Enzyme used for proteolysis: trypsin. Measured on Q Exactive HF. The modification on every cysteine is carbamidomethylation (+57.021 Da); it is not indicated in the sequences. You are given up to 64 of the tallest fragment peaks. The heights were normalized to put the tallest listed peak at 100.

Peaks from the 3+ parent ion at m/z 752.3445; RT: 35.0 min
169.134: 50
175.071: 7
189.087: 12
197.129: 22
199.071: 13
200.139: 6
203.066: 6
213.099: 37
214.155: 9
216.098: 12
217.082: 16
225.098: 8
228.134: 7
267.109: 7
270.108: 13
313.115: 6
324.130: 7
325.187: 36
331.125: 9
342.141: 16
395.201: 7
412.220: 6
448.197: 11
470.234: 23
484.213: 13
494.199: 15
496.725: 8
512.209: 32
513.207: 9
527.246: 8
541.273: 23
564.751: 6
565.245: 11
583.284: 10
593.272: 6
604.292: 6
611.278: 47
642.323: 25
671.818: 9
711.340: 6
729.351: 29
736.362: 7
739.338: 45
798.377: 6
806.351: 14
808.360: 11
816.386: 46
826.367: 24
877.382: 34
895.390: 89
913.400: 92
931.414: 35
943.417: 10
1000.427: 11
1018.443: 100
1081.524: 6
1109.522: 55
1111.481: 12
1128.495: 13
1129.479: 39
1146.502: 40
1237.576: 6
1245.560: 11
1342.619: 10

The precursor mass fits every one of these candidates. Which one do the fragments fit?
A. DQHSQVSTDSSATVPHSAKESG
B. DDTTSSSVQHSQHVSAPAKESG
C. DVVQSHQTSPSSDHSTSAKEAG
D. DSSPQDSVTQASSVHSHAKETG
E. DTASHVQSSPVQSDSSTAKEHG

Choice E (DTASHVQSSPVQSDSSTAKEHG).

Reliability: 99%
Fragment assignments:
m/z 169.134: internal-PV-CO
m/z 175.071: internal-SS
m/z 189.087: a2
m/z 197.129: internal-PV
m/z 199.071: b2-H2O
m/z 200.139: internal-AK
m/z 203.066: internal-SD
m/z 213.099: y2
m/z 216.098: internal-QS
m/z 217.082: b2
m/z 225.098: internal-SH
m/z 228.134: internal-VQ
m/z 267.109: internal-EH
m/z 270.108: b3-H2O
m/z 313.115: internal-QSD-H2O
m/z 324.130: y3-H2O
m/z 325.187: internal-PVQ
m/z 331.125: internal-QSD
m/z 342.141: y3
m/z 395.201: internal-KEH
m/z 412.220: internal-SPVQ
m/z 448.197: b9-H2O++
m/z 470.234: y4
m/z 484.213: a5
m/z 494.199: b5-H2O
m/z 496.725: b10-H2O++
m/z 512.209: b5
m/z 527.246: internal-PVQSD
m/z 541.273: y5
m/z 564.751: y11-H2O++
m/z 565.245: y11-NH3++
m/z 583.284: a6
m/z 593.272: b6-H2O
m/z 611.278: b6
m/z 642.323: y6
m/z 671.818: y13++
m/z 711.340: y7-H2O
m/z 729.351: y7
m/z 739.338: b7
m/z 798.377: y8-H2O
m/z 808.360: b8-H2O
m/z 816.386: y8
m/z 826.367: b8
m/z 895.390: b9-H2O
m/z 913.400: b9
m/z 931.414: y9
m/z 1000.427: y10-H2O
m/z 1018.443: y10
m/z 1081.524: a11
m/z 1109.522: b11
m/z 1128.495: y11-H2O
m/z 1129.479: y11-NH3
m/z 1146.502: y11
m/z 1237.576: b12
m/z 1245.560: y12
m/z 1342.619: y13